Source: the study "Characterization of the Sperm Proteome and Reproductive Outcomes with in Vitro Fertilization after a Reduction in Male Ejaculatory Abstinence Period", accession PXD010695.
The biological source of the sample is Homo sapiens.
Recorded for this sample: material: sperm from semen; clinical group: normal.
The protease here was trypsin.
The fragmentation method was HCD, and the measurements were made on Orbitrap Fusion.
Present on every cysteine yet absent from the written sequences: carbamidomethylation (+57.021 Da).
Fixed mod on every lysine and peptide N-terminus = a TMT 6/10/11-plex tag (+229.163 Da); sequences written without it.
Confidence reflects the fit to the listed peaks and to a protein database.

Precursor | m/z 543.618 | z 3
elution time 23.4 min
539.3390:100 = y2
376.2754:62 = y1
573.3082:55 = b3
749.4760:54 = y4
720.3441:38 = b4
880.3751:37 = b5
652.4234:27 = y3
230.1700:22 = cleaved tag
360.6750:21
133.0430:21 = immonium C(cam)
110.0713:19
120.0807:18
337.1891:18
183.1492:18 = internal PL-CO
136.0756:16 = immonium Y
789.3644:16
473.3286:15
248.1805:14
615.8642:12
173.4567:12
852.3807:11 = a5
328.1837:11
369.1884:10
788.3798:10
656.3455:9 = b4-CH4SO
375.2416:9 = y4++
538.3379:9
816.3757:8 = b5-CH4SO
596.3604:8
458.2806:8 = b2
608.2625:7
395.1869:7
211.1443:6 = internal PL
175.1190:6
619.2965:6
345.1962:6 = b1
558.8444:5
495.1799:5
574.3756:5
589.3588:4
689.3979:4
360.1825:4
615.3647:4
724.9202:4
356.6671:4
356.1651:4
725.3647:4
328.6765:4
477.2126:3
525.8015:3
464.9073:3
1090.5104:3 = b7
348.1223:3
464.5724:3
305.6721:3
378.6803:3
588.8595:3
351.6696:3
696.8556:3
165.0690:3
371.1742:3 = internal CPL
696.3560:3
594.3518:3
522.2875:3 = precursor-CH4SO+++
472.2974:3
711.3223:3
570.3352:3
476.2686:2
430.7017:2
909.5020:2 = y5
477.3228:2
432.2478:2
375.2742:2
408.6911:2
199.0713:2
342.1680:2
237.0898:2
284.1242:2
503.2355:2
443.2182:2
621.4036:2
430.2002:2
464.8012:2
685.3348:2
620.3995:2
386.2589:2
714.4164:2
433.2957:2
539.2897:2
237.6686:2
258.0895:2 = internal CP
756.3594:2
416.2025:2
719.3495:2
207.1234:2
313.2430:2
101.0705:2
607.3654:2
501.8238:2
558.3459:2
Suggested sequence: DLDM(ox)CPLYK (prob. 99%)
Modified residues: oxidation on M4; Intensity explained: 58%; Bond coverage: 8 of 8; From protein: Inactive serine protease 54 (PRSS54, Q6PEW0); Organism: Homo sapiens; Precursor neutral mass: 1627.832 Da